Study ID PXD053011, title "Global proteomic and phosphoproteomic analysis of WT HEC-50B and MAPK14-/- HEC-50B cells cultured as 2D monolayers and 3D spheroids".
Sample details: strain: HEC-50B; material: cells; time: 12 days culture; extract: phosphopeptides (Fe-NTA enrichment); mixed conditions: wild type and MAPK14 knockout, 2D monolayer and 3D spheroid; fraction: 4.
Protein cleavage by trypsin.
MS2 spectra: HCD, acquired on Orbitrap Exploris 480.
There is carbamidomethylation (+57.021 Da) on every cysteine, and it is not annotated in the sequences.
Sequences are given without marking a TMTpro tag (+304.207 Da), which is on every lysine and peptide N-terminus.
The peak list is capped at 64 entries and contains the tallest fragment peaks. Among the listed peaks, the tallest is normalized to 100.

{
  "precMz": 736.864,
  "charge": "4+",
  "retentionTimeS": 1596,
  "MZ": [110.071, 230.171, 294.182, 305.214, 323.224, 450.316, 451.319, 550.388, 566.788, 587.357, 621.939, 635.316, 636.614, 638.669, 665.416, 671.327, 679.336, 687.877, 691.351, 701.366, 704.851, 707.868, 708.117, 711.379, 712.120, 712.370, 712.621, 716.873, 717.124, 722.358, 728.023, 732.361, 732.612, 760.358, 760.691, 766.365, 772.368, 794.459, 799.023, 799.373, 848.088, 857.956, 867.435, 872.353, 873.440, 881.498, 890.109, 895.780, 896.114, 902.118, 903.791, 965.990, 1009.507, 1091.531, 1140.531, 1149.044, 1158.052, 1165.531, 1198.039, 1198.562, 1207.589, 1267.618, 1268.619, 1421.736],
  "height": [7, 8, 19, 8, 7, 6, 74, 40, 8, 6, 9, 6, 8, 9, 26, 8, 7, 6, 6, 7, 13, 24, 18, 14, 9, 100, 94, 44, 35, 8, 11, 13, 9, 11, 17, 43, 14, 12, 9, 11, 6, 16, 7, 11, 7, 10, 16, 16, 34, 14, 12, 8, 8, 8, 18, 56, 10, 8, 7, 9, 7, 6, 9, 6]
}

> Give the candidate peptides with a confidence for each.
RGS[+79.9663]QNSSEHRPPASSTSEDVK
Certainty: 0.95

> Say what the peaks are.
110.07 -> immonium H | 294.18 -> b3-H3PO4 2+ | 305.21 -> cleaved tag | 451.32 -> y1 | 550.39 -> y2 | 566.79 -> b8-H3PO4 2+ | 587.36 -> b3-H3PO4 | 635.32 -> b9-H3PO4 2+ | 665.42 -> y3 | 711.38 -> y11 2+ | 712.37 -> precursor-H3PO4 4+ | 712.62 -> precursor-H3PO4 4+ iso1 | 732.36 -> precursor-H2O 4+ | 732.61 -> precursor-NH3 4+ | 760.69 -> b18 3+ | 794.46 -> y4 | 799.02 -> b19 3+ | 857.96 -> y13 2+ | 881.50 -> y5 | 965.99 -> y15 2+ | 1009.51 -> y16 2+ | 1091.53 -> b18-H3PO4 2+ | 1140.53 -> b18 2+ | 1149.04 -> b19-H3PO4 2+ | 1198.04 -> b19 2+ | 1198.56 -> b20-H3PO4 2+ | 1421.74 -> y11

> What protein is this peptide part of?
Zinc finger protein 609 (ZNF609, O15014), residues 411 to 431.

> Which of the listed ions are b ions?
b18 and b19.